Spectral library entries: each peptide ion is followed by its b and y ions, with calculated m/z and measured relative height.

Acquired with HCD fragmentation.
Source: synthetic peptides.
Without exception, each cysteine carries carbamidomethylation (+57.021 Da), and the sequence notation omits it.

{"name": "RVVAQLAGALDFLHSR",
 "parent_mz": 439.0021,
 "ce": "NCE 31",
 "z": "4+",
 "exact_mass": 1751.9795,
 "Mz": [554.341, 774.389, 426.282, 399.210, 659.362, 508.270, 667.425, 512.294, 444.240, 355.245, 175.119, 887.473, 330.185, 262.151, 479.759, 543.788, 387.698, 277.674, 600.330, 1086.569, 1015.532],
 "intensity": [1000, 554, 436, 397, 392, 329, 279, 260, 236, 229, 213, 209, 158, 132, 122, 119, 112, 64, 47, 46, 44],
 "annotation": ["b5+", "y6+", "b4+", "y3+", "y5+", "y9++", "b6+", "y4+", "y7++", "b3+", "y1+", "y7+", "y5++", "y2+", "y8++", "y10++", "y6++", "b5++", "y11++", "y10+", "y9+"]}

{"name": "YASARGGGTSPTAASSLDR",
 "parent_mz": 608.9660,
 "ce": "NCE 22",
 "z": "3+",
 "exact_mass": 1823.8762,
 "Mz": [459.238, 908.422, 648.331, 577.294, 795.895, 719.368, 589.283, 624.802, 917.469, 553.765, 820.416, 490.262, 821.390, 235.108, 454.715, 502.754, 503.241, 831.414, 668.318, 403.230, 752.379, 175.119, 411.199, 1106.522, 290.146, 322.140, 549.278, 360.188, 1004.501, 716.861, 1177.560, 663.321, 711.834, 825.890, 289.151, 410.712, 324.669, 768.376, 1005.475, 610.299, 638.810, 393.177],
 "intensity": [1000, 604, 542, 530, 361, 326, 298, 219, 218, 215, 177, 158, 143, 137, 136, 103, 90, 89, 60, 56, 35, 32, 27, 26, 25, 16, 16, 15, 12, 8, 8, 8, 7, 7, 7, 6, 5, 4, 4, 4, 4, 3],
 "annotation": ["y9++", "b10+", "y6+", "y5+", "y17++", "y7+", "b13++", "b14++", "y9+", "b12++", "y8+", "y4+", "b9+", "b2+", "b10++", "y10++", "b11++", "y18++", "b15++", "y3+", "y16++", "y1+", "b9++", "b12+", "y2+", "b3+", "b5+", "y7++", "y10+", "y15++", "b13+", "b7+", "b16++", "b18++", "y5++", "y8++", "y6++", "b17++", "b11+", "y13++", "y14++", "b4+"]}

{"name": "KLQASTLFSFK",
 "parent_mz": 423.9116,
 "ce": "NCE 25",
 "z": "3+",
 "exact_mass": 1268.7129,
 "Mz": [528.282, 381.213, 629.362, 147.113, 641.366, 294.181, 562.311, 264.644, 441.282, 742.446, 742.413, 528.314, 321.186, 370.245, 191.110],
 "intensity": [1000, 361, 354, 210, 206, 144, 135, 135, 128, 81, 79, 66, 64, 61, 37],
 "annotation": ["y4+", "y3+", "b6+", "y1+", "y5+", "y2+", "b10++", "y4++", "b4+", "b7+", "y6+", "b5+", "y5++", "b3+", "y3++"]}

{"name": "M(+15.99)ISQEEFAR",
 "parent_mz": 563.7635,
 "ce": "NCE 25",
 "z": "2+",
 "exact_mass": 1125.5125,
 "Mz": [866.400, 261.127, 779.368, 651.310, 522.267, 393.224, 348.159, 246.156, 979.484, 175.119, 433.704, 605.260, 476.217, 734.303, 881.371, 490.246, 390.188, 952.408],
 "intensity": [1000, 332, 155, 142, 96, 93, 86, 58, 51, 38, 29, 19, 16, 10, 5, 5, 4, 4],
 "annotation": ["y7+", "b2+", "y6+", "y5+", "y4+", "y3+", "b3+", "y2+", "y8+", "y1+", "y7++", "b5+", "b4+", "b6+", "b7+", "y8++", "y6++", "b8+"]}

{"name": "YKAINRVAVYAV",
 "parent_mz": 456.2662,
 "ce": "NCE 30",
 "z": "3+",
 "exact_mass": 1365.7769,
 "Mz": [118.086, 508.306, 189.123, 458.772, 589.838, 590.330, 1015.605, 625.356, 292.166, 916.536, 423.253, 363.203, 1178.668, 746.431, 845.499, 373.719],
 "intensity": [1000, 820, 373, 367, 360, 268, 263, 233, 130, 102, 64, 53, 47, 47, 35, 33],
 "annotation": ["y1+", "b9++", "y2+", "b8++", "b10++", "b5+", "b9+", "b11++", "b2+", "b8+", "b7++", "b3+", "b10+", "b6+", "b7+", "b6++"]}

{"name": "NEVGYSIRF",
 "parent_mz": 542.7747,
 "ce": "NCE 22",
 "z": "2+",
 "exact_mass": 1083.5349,
 "Mz": [742.388, 841.457, 244.093, 343.161, 522.303, 685.367, 400.183, 460.235, 421.232, 322.187, 435.271, 563.246, 166.086, 485.753, 919.463, 650.278, 970.499],
 "intensity": [1000, 753, 720, 386, 175, 130, 61, 54, 47, 42, 37, 33, 26, 15, 14, 6, 5],
 "annotation": ["y6+", "y7+", "b2+", "b3+", "y4+", "y5+", "b4+", "b8++", "y7++", "y2+", "y3+", "b5+", "y1+", "y8++", "b8+", "b6+", "y8+"]}

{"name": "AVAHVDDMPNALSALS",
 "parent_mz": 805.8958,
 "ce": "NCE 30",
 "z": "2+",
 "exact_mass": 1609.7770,
 "Mz": [561.256, 839.372, 525.737, 1121.504, 219.134, 1050.467, 708.331, 468.716, 661.314, 1234.589, 478.277, 617.798, 379.209, 1392.658, 593.304, 1321.620, 377.203, 696.832, 171.113, 772.420, 110.071, 936.424, 290.171, 490.287, 242.150, 106.050],
 "intensity": [1000, 738, 694, 328, 147, 146, 138, 133, 123, 90, 89, 78, 64, 52, 39, 35, 27, 24, 23, 21, 17, 15, 15, 15, 6, 4],
 "annotation": ["b11++", "b8+", "b10++", "b11+", "y2+", "b10+", "b7+", "b9++", "b13++", "b12+", "b5+", "b12++", "b4+", "b14+", "b6+", "b13+", "y4+", "b14++", "b2+", "y8+", "Imm-H", "b9+", "y3+", "y5+", "b3+", "y1+"]}

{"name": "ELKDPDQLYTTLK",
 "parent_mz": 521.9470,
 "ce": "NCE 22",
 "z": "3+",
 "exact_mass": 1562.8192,
 "Mz": [625.356, 738.440, 462.292, 313.181, 661.354, 369.723, 433.753, 413.701, 866.498, 826.394, 361.245, 698.336, 470.243, 147.113, 260.197, 539.793, 243.134, 717.896, 486.256, 939.478, 551.774, 597.306, 231.650, 491.266, 371.229, 602.298, 981.525, 583.309, 1193.605, 1078.578],
 "intensity": [1000, 361, 321, 172, 139, 131, 110, 64, 61, 60, 59, 56, 49, 43, 29, 29, 23, 15, 12, 11, 8, 8, 7, 3, 3, 2, 2, 2, 2, 2],
 "annotation": ["y5+", "y6+", "y4+", "y5++", "y11++", "y6++", "y7++", "b7++", "y7+", "b7+", "y3+", "b6+", "b8++", "y1+", "y2+", "y9++", "b2+", "y12++", "b4+", "b8+", "b9++", "y10++", "y4++", "y8++", "b3+", "b10++", "y8+", "b5+", "y10+", "y9+"]}

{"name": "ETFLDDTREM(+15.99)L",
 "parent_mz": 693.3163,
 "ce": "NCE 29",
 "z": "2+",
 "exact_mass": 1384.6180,
 "Mz": [895.383, 1008.467, 780.356, 665.329, 1155.535, 231.098, 378.166, 564.281, 578.271, 279.137, 504.737, 978.453, 132.102, 408.180, 1107.495, 554.251, 606.277, 628.795, 1254.531, 1256.583, 448.195, 489.730, 390.681],
 "intensity": [1000, 470, 332, 326, 221, 187, 181, 81, 73, 46, 37, 27, 22, 20, 19, 9, 9, 9, 7, 6, 4, 4, 4],
 "annotation": ["y7+", "y8+", "y6+", "y5+", "y9+", "b2+", "b3+", "y4+", "y9++", "y2+", "y8++", "b8+", "y1+", "y3+", "b9+", "b9++", "b5+", "y10++", "b10+", "y10+", "y7++", "b8++", "y6++"]}

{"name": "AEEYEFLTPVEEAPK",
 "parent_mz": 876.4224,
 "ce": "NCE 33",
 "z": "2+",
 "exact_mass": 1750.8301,
 "Mz": [201.087, 769.409, 330.130, 870.457, 1130.609, 244.166, 983.541, 315.203, 573.288, 444.245, 1259.652, 493.193, 622.235, 1422.715, 147.113, 672.356, 1551.758, 882.388, 385.208, 1179.557, 435.732],
 "intensity": [1000, 890, 801, 672, 403, 391, 376, 234, 193, 188, 187, 145, 96, 72, 55, 33, 15, 15, 14, 9, 8],
 "annotation": ["b2+", "y7+", "b3+", "y8+", "y10+", "y2+", "y9+", "y3+", "y5+", "y4+", "y11+", "b4+", "b5+", "y12+", "y1+", "y6+", "y13+", "b7+", "y7++", "b10+", "y8++"]}

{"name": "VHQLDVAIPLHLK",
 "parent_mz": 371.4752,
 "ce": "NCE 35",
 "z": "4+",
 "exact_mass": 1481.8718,
 "Mz": [607.393, 237.135, 365.193, 304.200, 397.256, 593.304, 510.340, 260.197, 147.113, 478.277, 720.477, 692.373, 791.514, 297.156],
 "intensity": [1000, 987, 925, 630, 457, 415, 213, 203, 197, 155, 66, 57, 55, 23],
 "annotation": ["y5+", "b2+", "b3+", "y5++", "y3+", "b5+", "y4+", "y2+", "y1+", "b4+", "y6+", "b6+", "y7+", "b5++"]}

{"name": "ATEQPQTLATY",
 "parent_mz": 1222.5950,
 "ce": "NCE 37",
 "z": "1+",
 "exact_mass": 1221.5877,
 "Mz": [173.092, 430.193, 302.135, 182.081, 527.246, 793.409, 756.352, 655.305, 696.356],
 "intensity": [1000, 708, 450, 250, 233, 125, 113, 111, 55],
 "annotation": ["b2+", "b4+", "b3+", "y1+", "b5+", "y7+", "b7+", "b6+", "y6+"]}

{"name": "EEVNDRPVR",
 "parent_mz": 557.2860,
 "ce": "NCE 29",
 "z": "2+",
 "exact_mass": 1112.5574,
 "Mz": [428.243, 264.174, 492.765, 527.341, 175.119, 939.453, 371.240, 587.231, 259.092, 743.332],
 "intensity": [1000, 956, 564, 535, 495, 417, 361, 215, 210, 193],
 "annotation": ["y7++", "y4++", "y8++", "y4+", "y1+", "b8+", "y3+", "b5+", "b2+", "b6+"]}